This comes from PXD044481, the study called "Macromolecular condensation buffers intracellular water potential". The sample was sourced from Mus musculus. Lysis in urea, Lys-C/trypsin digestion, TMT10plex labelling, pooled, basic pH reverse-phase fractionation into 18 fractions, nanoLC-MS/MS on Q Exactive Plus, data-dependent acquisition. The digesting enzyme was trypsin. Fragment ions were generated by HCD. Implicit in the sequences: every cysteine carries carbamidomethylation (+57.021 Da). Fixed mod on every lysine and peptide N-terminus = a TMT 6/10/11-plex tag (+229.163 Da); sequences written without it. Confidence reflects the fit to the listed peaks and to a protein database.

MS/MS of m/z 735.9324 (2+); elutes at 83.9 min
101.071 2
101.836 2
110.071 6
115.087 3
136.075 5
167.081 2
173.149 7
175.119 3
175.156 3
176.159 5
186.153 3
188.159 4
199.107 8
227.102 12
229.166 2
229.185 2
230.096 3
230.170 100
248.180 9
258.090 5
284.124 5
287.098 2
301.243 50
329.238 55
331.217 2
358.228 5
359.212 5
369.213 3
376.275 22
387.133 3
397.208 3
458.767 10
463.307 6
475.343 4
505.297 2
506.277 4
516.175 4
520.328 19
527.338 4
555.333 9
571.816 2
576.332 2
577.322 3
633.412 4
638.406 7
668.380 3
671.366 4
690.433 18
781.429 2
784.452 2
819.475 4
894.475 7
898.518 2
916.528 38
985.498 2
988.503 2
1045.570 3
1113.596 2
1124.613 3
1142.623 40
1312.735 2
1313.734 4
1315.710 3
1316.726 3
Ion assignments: y1 +K at 376.275 | y2 +S at 463.307 | y3 +G at 520.328 | y4 +L at 633.412 | y5 +G at 690.433 | y6 +E at 819.475 | y7 +P at 916.528 | y7^2+ at 458.767 | y8 +E at 1045.570 | y9 +P at 1142.623 | y9^2+ at 571.816 | b1 +V at 329.238 | b3 +PE at 555.333 | b5 +PE at 781.429 | y7-18 at 898.518 | y9-18 at 1124.613 | a1 at 301.243 | a3 at 527.338 | internal PE-28 at 199.107 | internal PE at 227.102 | internal PEG at 284.124 | internal PEGL at 397.208 | intact tag at 230.170
Proposed sequence: VPEPEGLGSK 0.99
Elemental formula: C60[13C]8H113N13[15N]2O20; Intensity explained: 74%; Bonds covered: 9 of 9; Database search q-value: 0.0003; Measured neutral mass: 1469.850 Da; Order not fixed by the main ion series: none